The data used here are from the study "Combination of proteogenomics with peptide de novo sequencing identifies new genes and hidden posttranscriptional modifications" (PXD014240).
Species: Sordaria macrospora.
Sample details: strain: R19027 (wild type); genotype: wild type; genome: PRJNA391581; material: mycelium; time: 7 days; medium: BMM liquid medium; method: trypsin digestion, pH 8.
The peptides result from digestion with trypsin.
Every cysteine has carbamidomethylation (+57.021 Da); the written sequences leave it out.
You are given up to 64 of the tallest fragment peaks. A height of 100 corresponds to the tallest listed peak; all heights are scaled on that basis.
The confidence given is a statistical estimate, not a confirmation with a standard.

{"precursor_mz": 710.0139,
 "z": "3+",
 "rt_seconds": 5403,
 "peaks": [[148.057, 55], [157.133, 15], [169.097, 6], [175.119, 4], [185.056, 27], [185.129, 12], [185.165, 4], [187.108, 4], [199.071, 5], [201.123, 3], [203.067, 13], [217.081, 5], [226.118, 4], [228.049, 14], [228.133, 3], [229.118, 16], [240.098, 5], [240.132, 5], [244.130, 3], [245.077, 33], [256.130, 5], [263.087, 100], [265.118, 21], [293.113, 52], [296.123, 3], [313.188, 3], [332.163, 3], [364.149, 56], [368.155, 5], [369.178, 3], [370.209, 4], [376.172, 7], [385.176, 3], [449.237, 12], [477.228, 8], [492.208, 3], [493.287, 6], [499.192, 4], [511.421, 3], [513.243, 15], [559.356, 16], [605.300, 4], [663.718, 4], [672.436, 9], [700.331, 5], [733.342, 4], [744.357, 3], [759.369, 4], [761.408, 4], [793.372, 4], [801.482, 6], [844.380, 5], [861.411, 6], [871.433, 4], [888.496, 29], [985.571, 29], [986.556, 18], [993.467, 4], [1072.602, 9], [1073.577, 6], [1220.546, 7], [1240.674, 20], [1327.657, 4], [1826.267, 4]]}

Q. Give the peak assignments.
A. 263.087 y2 +DE; 376.172 y3 +I; 293.113 b2 +YE; 364.149 b3 +A; 477.228 b4 +I; 605.300 b5 +Q; 733.342 b6 +Q; 861.411 b7 +Q; 1220.546 b10 +MLD; 245.077 y2-H2O; 844.380 b7-NH3; 265.118 a2; 449.237 a4; 313.188 AIQ internal

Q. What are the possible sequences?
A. YEAIQQQMLDKFASVIDE
Estimated confidence: almost certain
Likely interfering peptide: AIANLYELPASPSELSLIAR (3+, m/z 710.06): 175.119 y1; 185.129 b2; 370.209 b4; 559.356 y5; 672.436 y6; 801.482 y7; 985.571 y9; 1072.602 y10